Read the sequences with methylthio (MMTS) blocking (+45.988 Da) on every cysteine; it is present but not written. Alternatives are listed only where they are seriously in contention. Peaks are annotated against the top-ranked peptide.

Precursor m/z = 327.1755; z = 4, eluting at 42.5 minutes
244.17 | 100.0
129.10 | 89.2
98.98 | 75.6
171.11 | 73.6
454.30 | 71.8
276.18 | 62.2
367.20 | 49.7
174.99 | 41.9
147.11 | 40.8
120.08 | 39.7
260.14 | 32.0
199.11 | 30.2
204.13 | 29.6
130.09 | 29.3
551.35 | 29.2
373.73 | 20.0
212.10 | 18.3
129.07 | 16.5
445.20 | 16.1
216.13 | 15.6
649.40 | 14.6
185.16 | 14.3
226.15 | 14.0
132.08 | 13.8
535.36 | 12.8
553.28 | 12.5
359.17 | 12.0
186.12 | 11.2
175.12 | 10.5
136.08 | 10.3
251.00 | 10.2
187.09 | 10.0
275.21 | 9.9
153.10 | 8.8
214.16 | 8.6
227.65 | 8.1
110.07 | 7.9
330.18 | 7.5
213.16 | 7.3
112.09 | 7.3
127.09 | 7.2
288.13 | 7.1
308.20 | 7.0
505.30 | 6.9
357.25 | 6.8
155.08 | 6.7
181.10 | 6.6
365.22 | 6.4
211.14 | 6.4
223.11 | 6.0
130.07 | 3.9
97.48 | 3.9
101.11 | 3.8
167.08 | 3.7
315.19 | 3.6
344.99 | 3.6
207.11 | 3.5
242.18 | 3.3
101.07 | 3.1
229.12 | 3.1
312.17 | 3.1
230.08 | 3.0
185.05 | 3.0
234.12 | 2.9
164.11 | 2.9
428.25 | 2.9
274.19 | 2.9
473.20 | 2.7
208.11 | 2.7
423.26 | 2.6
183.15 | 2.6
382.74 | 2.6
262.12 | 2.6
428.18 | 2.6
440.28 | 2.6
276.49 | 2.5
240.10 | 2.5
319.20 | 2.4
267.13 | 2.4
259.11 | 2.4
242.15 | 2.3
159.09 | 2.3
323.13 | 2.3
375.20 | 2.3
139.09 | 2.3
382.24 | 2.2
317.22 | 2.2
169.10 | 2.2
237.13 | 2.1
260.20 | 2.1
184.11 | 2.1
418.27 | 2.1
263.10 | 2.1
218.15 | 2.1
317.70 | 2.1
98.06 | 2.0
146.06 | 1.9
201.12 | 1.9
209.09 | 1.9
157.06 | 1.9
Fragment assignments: 147.11 [y1]; 275.21 [y2]; 535.36 [y4]; 649.40 [y5]; 373.73 [y6^2]; 216.13 [b2]; 330.18 [b3]; 445.20 [b4]; 223.11 [b4^2]; 129.10 [y1-H2O]; 130.09 [y1-NH3]; 365.22 [y6-NH3^2]; 199.11 [b2-NH3]; 101.11 [K immonium]; 120.08 [F immonium]
Top candidate: SKNDDPNFLKK (near certain, 99%)
Modifications: none
Formula: C57H92N16O19
Precursor error: +0.3 ppm
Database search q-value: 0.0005
From protein: L-2-aminoadipate reductase (LYS2, P07702)
Taxon: Saccharomyces cerevisiae
Precursor neutral mass: 1304.673 Da

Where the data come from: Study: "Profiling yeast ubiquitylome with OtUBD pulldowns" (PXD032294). Derived from Saccharomyces cerevisiae. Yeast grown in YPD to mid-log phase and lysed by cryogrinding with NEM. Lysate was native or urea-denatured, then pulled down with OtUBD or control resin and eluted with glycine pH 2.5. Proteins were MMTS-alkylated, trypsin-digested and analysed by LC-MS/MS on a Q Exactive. Sample details: material: whole cell lysate, affinity pulldown eluate; medium: YPD; time: mid-exponential phase. Enzymatic digestion was performed using trypsin. Spectrometer: Q Exactive.